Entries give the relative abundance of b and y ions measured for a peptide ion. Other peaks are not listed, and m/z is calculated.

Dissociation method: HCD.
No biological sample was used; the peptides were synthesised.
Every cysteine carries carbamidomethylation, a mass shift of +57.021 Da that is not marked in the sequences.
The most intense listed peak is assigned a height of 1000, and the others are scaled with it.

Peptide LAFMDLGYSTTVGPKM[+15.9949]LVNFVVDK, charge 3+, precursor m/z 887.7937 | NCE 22
1. 185.13,"211" b2
2. 262.14,"23" y2
3. 332.20,"248" b3
4. 463.24,"81" b4
5. 578.26,"172" b5
6. 681.88,"104" y12^2
7. 691.35,"183" b6
8. 748.37,"58" b7
9. 832.46,"58" y15^2
10. 875.97,"288" y16^2
11. 911.43,"55" b8
12. 957.51,"283" y17^2
13. 986.02,"1000" y18^2
14. 1042.56,"262" y19^2
15. 1100.07,"589" y20^2
16. 1101.55,"95" b20^2
17. 1165.59,"321" y21^2
18. 1239.13,"242" y22^2
19. 1274.64,"54" y23^2

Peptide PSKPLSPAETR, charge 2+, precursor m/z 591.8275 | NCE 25
1. 175.12,"13" y1
2. 185.09,"78" b2
3. 276.17,"101" y2
4. 313.19,"407" b3
5. 330.67,"3" y6^2
6. 410.24,"10" b4
7. 435.74,"58" y8^2
8. 476.25,"3" y4
9. 499.79,"292" y9^2
10. 523.32,"27" b5
11. 543.30,"97" y10^2
12. 573.30,"88" y5
13. 610.36,"41" b6
14. 660.33,"63" y6
15. 773.42,"41" y7
16. 870.47,"1000" y8
17. 907.49,"52" b9
18. 998.56,"17" y9
19. 1008.54,"4" b10
20. 1085.59,"14" y10

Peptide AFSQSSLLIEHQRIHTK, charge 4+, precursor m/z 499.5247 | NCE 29
1. 147.11,"72" y1
2. 219.11,"184" b2
3. 248.16,"61" y2
4. 306.14,"23" b3
5. 385.22,"47" y3
6. 387.89,"46" y9^3
7. 391.74,"13" y6^2
8. 425.58,"48" y10^3
9. 434.20,"12" b4
10. 460.26,"113" y7^2
11. 463.28,"24" y11^3
12. 492.29,"18" y12^3
13. 498.30,"10" y4
14. 499.93,"143" b13^3
15. 521.30,"39" y13^3
16. 524.79,"238" y8^2
17. 563.98,"16" y14^3
18. 581.33,"645" y9^2
19. 593.00,"72" y15^3
20. 607.31,"10" b11^2
21. 637.87,"525" y10^2
22. 642.02,"12" y16^3
23. 654.40,"12" y5
24. 694.41,"189" y11^2
25. 721.35,"22" b7
26. 737.93,"265" y12^2
27. 781.44,"1000" y13^2
28. 782.46,"366" y6
29. 834.44,"12" b8
30. 845.47,"42" y14^2
31. 888.99,"43" y15^2
32. 919.52,"30" y7
33. 1048.56,"31" y8

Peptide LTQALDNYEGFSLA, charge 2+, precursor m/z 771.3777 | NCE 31
1. 203.14,"1000" y2
2. 215.14,"267" b2
3. 290.17,"231" y3
4. 343.20,"342" b3
5. 414.23,"940" b4
6. 527.32,"476" b5
7. 642.35,"229" b6
8. 756.39,"384" b7
9. 919.45,"591" b8
10. 1048.49,"379" b9
11. 1105.52,"453" b10
12. 1252.58,"96" b11
13. 1339.62,"85" b12

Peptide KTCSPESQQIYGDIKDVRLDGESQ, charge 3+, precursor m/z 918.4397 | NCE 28
1. 147.08,"344" y1
2. 230.15,"215" b2
3. 234.11,"210" y2
4. 352.16,"73" b6^2
5. 390.18,"175" b3
6. 420.17,"47" y4
7. 459.70,"119" b8^2
8. 477.21,"357" b4
9. 523.73,"440" b9^2
10. 573.79,"205" y10^2
11. 580.27,"290" b10^2
12. 630.33,"673" y11^2
13. 687.85,"82" y12^2
14. 703.31,"354" b6
15. 716.36,"222" y13^2
16. 747.83,"117" b13^2
17. 790.34,"176" b7
18. 797.89,"474" y14^2
19. 804.37,"242" b14^2
20. 804.38,"242" y7
21. 854.43,"166" y15^2
22. 903.45,"1000" y8
23. 925.93,"501" b16^2
24. 975.47,"65" b17^2
25. 1018.48,"582" y9
26. 1026.01,"199" y18^2
27. 1046.46,"571" b9
28. 1053.52,"124" b18^2
29. 1139.05,"880" y20^2
30. 1146.57,"423" y10
31. 1159.54,"386" b10
32. 1182.57,"436" y21^2
33. 1259.66,"140" y11
34. 1260.61,"138" b22^2
35. 1262.58,"237" y22^2
36. 1304.12,"74" b23^2
37. 1313.11,"311" y23^2
38. 1374.69,"78" y12
39. 1431.71,"264" y13
40. 1594.77,"134" y14

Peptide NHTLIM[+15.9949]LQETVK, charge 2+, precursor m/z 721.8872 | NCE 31
1. 147.11,"141" y1
2. 246.18,"82" y2
3. 252.11,"1000" b2
4. 347.23,"104" y3
5. 353.16,"197" b3
6. 363.68,"29" b6^2
7. 420.23,"27" b7^2
8. 466.24,"97" b4
9. 476.27,"93" y4
10. 484.26,"28" b8^2
11. 489.27,"10" y8^2
12. 548.78,"23" b9^2
13. 579.32,"92" b5
14. 599.30,"11" b10^2
15. 604.33,"82" y5
16. 664.87,"77" y11^2
17. 717.41,"79" y6
18. 726.36,"96" b6
19. 839.44,"45" b7
20. 864.45,"135" y7
21. 967.50,"31" b8
22. 977.53,"170" y8
23. 1090.62,"190" y9
24. 1096.55,"33" b9
25. 1191.67,"284" y10
26. 1197.59,"21" b10

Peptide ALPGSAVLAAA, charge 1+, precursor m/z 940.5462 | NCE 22
1. 339.20,"8" b4
2. 345.21,"8" y4
3. 444.28,"26" y5
4. 497.27,"78" b6
5. 515.32,"20" y6
6. 596.34,"592" b7
7. 709.42,"558" b8
8. 756.43,"756" y9
9. 780.46,"955" b9
10. 851.50,"1000" b10

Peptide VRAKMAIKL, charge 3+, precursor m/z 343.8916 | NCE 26
1. 132.10,"474" y1
2. 228.16,"106" b4^2
3. 256.18,"286" b2
4. 260.20,"660" y2
5. 288.18,"66" y5^2
6. 293.68,"335" b5^2
7. 327.21,"125" b3
8. 329.20,"115" b6^2
9. 373.28,"215" y3
10. 385.74,"124" b7^2
11. 444.32,"565" y4
12. 449.79,"246" b8^2
13. 455.31,"1000" b4
14. 465.80,"46" y8^2
15. 575.36,"148" y5
16. 586.35,"119" b5
17. 657.39,"296" b6
18. 770.47,"353" b7